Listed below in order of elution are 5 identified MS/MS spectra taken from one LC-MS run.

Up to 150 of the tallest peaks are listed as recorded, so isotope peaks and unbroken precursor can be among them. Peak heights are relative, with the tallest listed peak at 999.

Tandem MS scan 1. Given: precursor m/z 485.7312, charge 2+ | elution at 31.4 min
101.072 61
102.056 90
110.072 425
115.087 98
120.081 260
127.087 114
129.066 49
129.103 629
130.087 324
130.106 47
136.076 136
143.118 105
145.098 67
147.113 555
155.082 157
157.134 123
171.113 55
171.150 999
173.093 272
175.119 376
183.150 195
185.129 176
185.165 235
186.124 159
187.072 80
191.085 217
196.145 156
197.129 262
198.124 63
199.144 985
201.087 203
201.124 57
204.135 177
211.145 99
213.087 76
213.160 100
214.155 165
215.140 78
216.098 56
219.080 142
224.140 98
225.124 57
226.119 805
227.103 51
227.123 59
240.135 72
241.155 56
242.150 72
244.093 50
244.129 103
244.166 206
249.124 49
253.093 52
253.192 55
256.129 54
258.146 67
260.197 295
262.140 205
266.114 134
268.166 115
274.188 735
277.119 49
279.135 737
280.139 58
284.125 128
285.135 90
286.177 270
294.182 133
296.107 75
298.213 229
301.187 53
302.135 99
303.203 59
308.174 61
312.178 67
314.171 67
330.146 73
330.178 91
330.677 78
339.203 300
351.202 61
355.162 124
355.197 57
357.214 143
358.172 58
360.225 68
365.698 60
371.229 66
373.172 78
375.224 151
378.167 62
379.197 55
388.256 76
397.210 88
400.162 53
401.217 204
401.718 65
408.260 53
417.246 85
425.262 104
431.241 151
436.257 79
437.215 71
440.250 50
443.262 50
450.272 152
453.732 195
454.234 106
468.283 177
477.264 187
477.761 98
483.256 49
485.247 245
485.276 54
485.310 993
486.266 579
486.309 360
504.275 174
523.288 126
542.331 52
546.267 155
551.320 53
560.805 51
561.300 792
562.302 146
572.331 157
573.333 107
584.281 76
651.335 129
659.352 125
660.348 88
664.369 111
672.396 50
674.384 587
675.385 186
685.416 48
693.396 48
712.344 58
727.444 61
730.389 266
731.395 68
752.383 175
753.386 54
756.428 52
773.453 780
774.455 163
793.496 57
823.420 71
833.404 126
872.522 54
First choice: M[Oxidation]ATFEIDK
Probability correct: 0.90
Labelled peaks:
ion	m/z
y_1-H2O	129.103
y_1	147.113
y_1-NH3	130.087
F immonium	120.081
a_2	191.085
y_2	262.140
precursor-CH4SO++	453.732
y_6	752.383
b_2-CH4SO	155.082
y_3	375.224
y_3-H2O	357.214
b_2	219.080
y_5	651.335
precursor-CH4SO++ 13C	454.234
y_2-H2O	244.129
E immonium	102.056
y_7	823.420
y_6 13C	753.386
b_3-CH4SO	256.129
y_1-H2O 13C	130.106
Probably co-isolated: VVVLGSGGVGK, 2+, precursor 486.30. Ions: b_2 199.144, y_2 204.135, b_3 298.213, y_3 303.203, y_4 360.225, y_5 417.246, y_6 504.275, y_7 561.300, y_8 674.384, y_9 773.453, y_10 872.522

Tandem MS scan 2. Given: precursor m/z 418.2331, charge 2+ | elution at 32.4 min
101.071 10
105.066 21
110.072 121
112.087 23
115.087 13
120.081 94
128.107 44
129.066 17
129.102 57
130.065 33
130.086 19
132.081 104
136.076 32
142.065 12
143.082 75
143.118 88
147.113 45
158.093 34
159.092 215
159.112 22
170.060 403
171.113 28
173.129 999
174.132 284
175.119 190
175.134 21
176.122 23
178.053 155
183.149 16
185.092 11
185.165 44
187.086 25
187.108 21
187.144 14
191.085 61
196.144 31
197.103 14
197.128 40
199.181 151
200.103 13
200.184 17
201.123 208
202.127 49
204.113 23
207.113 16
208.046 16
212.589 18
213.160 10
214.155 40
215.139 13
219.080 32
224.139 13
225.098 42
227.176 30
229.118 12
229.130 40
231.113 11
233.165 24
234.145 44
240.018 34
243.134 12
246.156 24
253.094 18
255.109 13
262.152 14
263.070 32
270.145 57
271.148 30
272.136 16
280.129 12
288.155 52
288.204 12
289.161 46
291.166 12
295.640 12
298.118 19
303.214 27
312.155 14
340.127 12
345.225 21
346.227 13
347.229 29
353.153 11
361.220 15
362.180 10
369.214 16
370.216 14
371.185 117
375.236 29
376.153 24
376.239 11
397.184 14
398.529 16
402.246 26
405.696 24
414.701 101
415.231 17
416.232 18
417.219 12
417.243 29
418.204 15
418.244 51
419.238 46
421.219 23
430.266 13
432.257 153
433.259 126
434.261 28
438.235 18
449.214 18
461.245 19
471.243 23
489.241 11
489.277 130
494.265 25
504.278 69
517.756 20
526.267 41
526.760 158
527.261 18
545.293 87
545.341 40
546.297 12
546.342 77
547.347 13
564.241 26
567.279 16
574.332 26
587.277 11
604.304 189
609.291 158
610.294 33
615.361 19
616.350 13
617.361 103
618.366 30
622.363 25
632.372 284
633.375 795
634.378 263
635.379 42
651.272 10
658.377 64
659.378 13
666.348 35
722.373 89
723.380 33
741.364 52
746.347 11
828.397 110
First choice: LLDM[Oxidation]LSK
Probability correct: 0.90
Labelled peaks:
ion	m/z
y_5	609.291
a_2	199.181
y_6	722.373
y_5-CH4SO	545.293
y_6-CH4SO	658.377
y_1-H2O	129.102
y_1	147.113
y_2	234.145
y_6 13C	723.380
y_5 13C	610.294
b_2	227.176
y_3	347.229
y_4	494.265
a_4	461.245
y_1-NH3	130.086
a_2 13C	200.184
y_6-CH4SO 13C	659.378
y_4-CH4SO	430.266
y_5-CH4SO 13C	546.297
b_4	489.241
Probably co-isolated: WQISHDSLNR, 3+, precursor 419.21. Ions: y_1 175.119, y_2 289.161, y_3 402.246, y_4 489.277, y_5 604.304, y_6 741.364, y_7 828.397

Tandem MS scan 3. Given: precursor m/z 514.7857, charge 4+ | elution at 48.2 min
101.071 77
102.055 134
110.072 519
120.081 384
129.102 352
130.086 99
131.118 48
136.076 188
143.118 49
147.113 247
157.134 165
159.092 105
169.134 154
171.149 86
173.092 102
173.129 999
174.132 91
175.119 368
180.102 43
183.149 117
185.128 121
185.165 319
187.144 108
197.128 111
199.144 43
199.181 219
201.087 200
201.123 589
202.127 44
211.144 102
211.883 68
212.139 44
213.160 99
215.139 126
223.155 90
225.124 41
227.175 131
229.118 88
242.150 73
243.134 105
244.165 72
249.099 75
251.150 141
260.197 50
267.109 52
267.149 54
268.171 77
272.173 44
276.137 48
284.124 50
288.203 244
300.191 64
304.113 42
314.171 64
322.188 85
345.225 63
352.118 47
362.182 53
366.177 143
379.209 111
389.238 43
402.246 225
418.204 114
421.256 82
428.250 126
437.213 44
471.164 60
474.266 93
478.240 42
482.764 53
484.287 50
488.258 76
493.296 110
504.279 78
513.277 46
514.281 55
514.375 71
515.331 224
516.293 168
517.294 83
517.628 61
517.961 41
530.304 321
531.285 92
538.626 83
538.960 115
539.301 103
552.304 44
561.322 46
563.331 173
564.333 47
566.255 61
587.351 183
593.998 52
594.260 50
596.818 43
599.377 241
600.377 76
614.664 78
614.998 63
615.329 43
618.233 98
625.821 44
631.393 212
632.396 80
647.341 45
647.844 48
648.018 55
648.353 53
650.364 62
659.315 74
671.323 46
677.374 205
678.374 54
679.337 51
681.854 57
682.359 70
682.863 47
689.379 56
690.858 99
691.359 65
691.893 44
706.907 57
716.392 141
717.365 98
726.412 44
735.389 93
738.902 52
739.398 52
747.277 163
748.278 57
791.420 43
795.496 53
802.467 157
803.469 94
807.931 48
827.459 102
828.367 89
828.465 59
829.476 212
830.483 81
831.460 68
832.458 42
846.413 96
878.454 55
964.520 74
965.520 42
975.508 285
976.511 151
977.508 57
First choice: LQHLALSTDIHTIESHIK
Probability correct: 0.99
Labelled peaks:
ion	m/z
H immonium	110.072
y_1-H2O	129.102
y_9-H2O++	530.304
y_1	147.113
b_5	563.331
E immonium	102.055
b_3	379.209
y_7	827.459
y_12++	690.858
y_1-NH3	130.086
Q immonium	101.071
y_8	964.520
b_2	242.150
y_12-H2O++ 13C	682.359
y_12++ 13C	691.359
y_7 13C	828.465
y_12-H2O++	681.854
b_3-NH3	362.182
y_8++	482.764
y_2	260.197
y_4	484.287
y_11++ 13C	647.844
y_12-H2O++ 13C2	682.863
b_5 13C	564.333
y_11++	647.341
y_6	726.412
y_10++	596.818
y_8 13C	965.520
b_2-NH3	225.124

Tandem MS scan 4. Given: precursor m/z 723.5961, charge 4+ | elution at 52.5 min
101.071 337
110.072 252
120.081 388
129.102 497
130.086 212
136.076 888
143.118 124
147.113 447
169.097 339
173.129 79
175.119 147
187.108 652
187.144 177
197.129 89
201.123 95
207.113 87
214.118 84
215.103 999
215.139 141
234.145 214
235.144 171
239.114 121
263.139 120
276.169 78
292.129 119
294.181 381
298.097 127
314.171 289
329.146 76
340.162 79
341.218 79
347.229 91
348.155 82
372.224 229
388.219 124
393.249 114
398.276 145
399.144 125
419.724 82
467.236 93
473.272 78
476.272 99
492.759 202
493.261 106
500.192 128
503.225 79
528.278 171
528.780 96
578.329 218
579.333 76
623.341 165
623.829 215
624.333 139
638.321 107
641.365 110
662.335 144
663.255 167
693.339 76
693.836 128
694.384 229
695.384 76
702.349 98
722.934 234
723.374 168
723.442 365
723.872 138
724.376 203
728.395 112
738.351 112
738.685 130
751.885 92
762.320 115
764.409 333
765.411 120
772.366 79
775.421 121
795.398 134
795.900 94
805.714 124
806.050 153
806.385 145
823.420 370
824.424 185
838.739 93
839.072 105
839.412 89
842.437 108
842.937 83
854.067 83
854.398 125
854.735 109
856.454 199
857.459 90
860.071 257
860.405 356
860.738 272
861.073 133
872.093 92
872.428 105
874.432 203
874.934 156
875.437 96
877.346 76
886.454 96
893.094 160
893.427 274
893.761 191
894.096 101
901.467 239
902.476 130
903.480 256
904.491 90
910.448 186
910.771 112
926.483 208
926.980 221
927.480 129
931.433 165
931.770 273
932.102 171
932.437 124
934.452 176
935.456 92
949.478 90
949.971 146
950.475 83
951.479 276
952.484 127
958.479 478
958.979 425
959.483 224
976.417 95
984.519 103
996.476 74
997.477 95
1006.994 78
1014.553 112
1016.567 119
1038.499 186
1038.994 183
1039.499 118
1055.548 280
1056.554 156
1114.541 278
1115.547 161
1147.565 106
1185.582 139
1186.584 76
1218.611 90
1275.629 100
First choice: VDVYTTHC[Carbamidomethyl]PAGTSVQNM[Oxidation]LHWGQVFK
Probability correct: 0.99
Labelled peaks:
ion	m/z
b_2	215.103
Y immonium	136.076
a_2	187.108
y_1-H2O	129.102
y_17++	958.479
y_1	147.113
y_17++ 13C	958.979
F immonium	120.081
y_2	294.181
y_22+++ 13C	860.405
int. PA	169.097
Q immonium	101.071
y_6	764.409
b_3	314.171
y_23+++ 13C	893.427
y_24+++ 13C	931.770
y_22+++ 13C2	860.738
y_22+++	860.071
H immonium	110.072
y_7	901.467
y_17++ 13C2	959.483
y_17-CH4SO++ 13C	926.980
y_5	578.329
y_1-NH3	130.086
y_17-CH4SO++	926.483
y_15++	874.432
y_23+++ 13C2	893.761
y_18++	1038.499
y_18++ 13C	1038.994
y_24+++ 13C2	932.102
int. VY-CO	235.144
y_24+++	931.433
y_23+++	893.094
y_15++ 13C	874.934
y_21+++ 13C	806.050
y_17-NH3++	949.971
y_21+++ 13C2	806.385
y_13++	795.398
y_22+++ 13C3	861.073
y_7 13C	902.476
y_19+++ 13C	738.685
y_17-CH4SO++ 13C2	927.480
int. TTHC[Carbamidomethyl]	500.192
y_11-NH3++	693.836
int. HC[Carbamidomethyl]	298.097
int. THC[Carbamidomethyl]	399.144
y_24+++ 13C3	932.437
y_21+++	805.714
int. TH	239.114
y_6 13C	765.411
int. VY	263.139
y_18++ 13C2	1039.499
y_3	393.249
y_19+++	738.351
y_8	1014.553
y_15-CH4SO++	842.437
y_10++	638.321
y_23+++ 13C3	894.096
y_10	1275.629
y_11++	702.349
y_15++ 13C2	875.437
b_8	976.417
y_13++ 13C	795.900
y_12++	751.885
y_17-H2O++	949.478
y_3++	197.129
y_17-NH3++ 13C	950.475
y_15-CH4SO++ 13C	842.937
int. TTH	340.162
int. YTTH	503.225
y_2-H2O	276.169
y_5 13C	579.333

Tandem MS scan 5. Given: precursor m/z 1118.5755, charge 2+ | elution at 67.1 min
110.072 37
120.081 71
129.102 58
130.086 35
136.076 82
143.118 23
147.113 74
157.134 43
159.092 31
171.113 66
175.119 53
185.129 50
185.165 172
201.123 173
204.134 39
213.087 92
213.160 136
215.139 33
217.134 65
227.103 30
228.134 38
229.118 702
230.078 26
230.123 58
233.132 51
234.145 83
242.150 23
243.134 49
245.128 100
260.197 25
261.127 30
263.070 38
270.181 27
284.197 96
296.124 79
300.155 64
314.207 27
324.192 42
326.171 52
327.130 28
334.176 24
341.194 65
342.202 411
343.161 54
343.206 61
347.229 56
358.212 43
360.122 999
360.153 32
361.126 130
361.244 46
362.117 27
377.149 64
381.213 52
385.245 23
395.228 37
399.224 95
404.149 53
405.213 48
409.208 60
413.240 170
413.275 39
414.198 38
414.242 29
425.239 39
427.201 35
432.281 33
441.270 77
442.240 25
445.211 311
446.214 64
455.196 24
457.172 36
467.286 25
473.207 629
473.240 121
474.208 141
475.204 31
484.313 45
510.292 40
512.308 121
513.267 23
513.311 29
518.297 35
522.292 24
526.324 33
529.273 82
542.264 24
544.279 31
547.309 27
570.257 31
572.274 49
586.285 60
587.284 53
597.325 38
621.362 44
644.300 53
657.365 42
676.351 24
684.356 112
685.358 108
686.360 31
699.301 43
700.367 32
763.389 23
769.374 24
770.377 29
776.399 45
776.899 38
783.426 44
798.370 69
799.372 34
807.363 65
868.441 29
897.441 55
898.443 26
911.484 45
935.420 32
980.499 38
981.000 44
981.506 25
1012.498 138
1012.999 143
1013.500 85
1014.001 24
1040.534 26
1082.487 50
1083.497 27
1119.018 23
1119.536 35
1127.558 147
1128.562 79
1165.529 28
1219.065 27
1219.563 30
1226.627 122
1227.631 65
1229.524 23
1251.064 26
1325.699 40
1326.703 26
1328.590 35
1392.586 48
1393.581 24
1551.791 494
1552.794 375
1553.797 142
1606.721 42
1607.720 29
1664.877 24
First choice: LVPDM[Oxidation]IPEVVSEQVSSYLSK
Probability correct: 0.99
Labelled peaks:
ion	m/z
int. PDM[Oxidation]	360.122
int. PDM[Oxidation]I	473.207
y_14	1551.791
y_14 13C	1552.794
a_2	185.165
y_10	1127.558
y_18++ 13C	1012.999
y_14 13C2	1553.797
int. PDM[Oxidation]I 13C	474.208
y_18++	1012.498
b_2	213.160
int. PDM[Oxidation] 13C	361.126
y_11	1226.627
y_6	684.356
y_18++ 13C2	1013.500
y_2	234.145
Y immonium	136.076
y_10 13C	1128.562
y_1	147.113
y_11 13C	1227.631
y_1-H2O	129.102
y_3	347.229
int. PEV	326.171
b_5	572.274
y_14++	776.399
y_8	911.484
y_18-CH4SO++ 13C	981.000
y_7	783.426
b_6-CH4SO	621.362
int. PDM[Oxidation]IPE	699.301
y_12	1325.699
y_4	510.292
b_4	425.239
y_14++ 13C	776.899
y_18-CH4SO++	980.499
y_5	597.325
y_1-NH3	130.086
int. PDM[Oxidation]IP	570.257
a_5	544.279
y_9	1040.534
y_18-CH4SO++ 13C2	981.506
y_18++ 13C3	1014.001
y_15	1664.877
Probably co-isolated: VEIVAINDPFIDLNYM[Oxidation]VYM[Oxidation]FQYDSTHGK, 3+, precursor 1118.86. Ions: y_2 204.134, b_2 229.118, y_3 341.194, b_3 342.202, b_4 441.270, y_4 442.240, b_5 512.308, y_5 529.273, y_6 644.300, y_7 807.363, y_8 935.420, y_9 1082.487, y_10 1229.524, b_12 1326.703, y_11 1392.586

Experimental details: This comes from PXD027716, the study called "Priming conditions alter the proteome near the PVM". Source species: Mus musculus. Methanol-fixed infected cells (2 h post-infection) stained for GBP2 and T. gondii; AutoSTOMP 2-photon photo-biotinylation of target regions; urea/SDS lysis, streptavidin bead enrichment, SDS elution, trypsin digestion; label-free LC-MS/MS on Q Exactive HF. Conditions of this sample: strain: T. gondii ME49 expressing GFP and luciferase; material: bone marrow-derived dendritic cells; treatment: Toxoplasma gondii infection; time: 2 h post-infection. Digestion: trypsin. MS instrument: Q Exactive HF | fragmentation: HCD.